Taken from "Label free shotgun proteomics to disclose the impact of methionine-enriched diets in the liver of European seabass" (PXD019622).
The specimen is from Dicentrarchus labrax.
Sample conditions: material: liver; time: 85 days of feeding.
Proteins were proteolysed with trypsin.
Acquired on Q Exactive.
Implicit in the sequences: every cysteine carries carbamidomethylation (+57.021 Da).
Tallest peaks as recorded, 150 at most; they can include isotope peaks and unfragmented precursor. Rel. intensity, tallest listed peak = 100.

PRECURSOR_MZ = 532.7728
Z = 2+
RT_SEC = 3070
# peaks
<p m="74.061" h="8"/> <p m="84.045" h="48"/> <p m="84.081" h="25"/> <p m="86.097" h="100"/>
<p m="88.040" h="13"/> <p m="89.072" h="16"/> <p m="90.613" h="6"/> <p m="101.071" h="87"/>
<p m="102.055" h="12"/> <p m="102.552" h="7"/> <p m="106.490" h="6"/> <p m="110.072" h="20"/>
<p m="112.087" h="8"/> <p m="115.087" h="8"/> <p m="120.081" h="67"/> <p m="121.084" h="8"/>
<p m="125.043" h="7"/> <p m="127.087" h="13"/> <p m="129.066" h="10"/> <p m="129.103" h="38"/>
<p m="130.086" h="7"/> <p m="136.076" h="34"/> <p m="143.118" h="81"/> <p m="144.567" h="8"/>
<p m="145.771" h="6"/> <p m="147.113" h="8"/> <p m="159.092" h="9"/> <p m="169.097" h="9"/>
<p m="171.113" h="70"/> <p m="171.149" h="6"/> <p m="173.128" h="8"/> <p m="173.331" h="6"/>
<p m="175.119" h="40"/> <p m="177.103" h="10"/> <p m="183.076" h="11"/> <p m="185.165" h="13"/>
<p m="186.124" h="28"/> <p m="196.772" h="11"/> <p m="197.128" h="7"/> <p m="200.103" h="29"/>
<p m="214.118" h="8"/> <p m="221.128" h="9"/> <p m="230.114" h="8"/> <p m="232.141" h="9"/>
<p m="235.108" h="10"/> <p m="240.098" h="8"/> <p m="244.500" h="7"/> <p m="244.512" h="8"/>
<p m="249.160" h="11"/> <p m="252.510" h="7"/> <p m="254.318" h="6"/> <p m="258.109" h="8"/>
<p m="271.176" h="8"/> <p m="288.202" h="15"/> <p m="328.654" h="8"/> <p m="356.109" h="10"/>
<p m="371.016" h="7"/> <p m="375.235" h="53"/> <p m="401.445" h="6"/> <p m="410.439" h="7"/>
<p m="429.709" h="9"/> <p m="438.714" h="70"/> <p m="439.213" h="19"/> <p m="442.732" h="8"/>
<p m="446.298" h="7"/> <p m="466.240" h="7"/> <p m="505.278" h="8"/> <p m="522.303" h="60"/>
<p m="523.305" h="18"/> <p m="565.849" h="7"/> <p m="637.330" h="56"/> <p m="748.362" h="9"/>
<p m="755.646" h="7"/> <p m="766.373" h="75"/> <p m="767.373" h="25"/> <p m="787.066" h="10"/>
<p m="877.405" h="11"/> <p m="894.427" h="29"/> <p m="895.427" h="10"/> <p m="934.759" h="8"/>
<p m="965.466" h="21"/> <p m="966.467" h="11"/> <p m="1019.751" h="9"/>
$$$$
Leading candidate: VAQEDFSLR (prob. 99%)
Mods: none; Elemental formula: C46H73N13O16; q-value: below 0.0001; Species: Dicentrarchus labrax; Precursor neutral mass: 1063.531 Da; Order taken from the database: none
Annotated peaks: 175.119 is y1; 288.202 is y2; 375.235 is y3; 522.303 is y4; 637.330 is y5; 766.373 is y6; 894.427 is y7; 965.466 is y8; 171.113 is b2; 505.278 is y4-NH3; 748.362 is y6-H2O; 877.405 is y7-NH3; 438.714 is y7-H2O 2+; 143.118 is a2; 271.176 is a3; 200.103 is internal AQ; 230.114 is internal QE-CO; 235.108 is internal FS; 240.098 is internal QE-H2O; 258.109 is internal QE; 84.045 is Imm-E-H2O; 86.097 is Imm-L/I; 88.040 is Imm-D; 101.071 is Imm-Q; 102.055 is Imm-E; 112.087 is Imm-R-NH3; 120.081 is Imm-F; 121.084 is Imm-F 13C; 439.213 is y7-H2O 2+ 13C; 523.305 is y4 13C; 767.373 is y6 13C; 895.427 is y7 13C; 966.467 is y8 13C